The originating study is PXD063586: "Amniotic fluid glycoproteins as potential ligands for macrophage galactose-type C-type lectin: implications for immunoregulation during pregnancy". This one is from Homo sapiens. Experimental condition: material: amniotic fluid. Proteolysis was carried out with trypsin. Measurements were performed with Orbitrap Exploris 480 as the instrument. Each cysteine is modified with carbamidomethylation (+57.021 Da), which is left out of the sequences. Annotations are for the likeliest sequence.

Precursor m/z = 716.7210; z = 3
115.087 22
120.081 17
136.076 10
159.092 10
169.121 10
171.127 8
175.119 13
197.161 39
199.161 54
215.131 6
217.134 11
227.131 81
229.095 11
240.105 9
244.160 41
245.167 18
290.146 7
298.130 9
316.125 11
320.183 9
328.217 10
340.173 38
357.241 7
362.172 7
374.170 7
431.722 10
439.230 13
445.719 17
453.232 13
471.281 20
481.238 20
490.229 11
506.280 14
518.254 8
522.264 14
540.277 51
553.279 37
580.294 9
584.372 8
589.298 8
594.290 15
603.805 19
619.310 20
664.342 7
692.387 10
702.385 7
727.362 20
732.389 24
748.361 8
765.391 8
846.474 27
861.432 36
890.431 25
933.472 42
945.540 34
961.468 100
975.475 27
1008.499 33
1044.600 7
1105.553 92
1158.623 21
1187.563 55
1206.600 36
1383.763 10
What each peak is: 584.372 -> y5 | 846.474 -> y7 +FD | 945.540 -> y8 +V | 1044.600 -> y9 +V | 1383.763 -> y12 +PQN | 692.387 -> y12^2 | 540.277 -> b5 | 765.391 -> b7 +PQ | 522.264 -> b5-H2O | 748.361 -> b7-NH3 | 197.161 -> a2 | 120.081 -> imm. F
Leading candidate: (+26)-VVNNSPQPQNVVFDVQIPK
Conf.: 40%
Precursor neutral mass: 2147.141 Da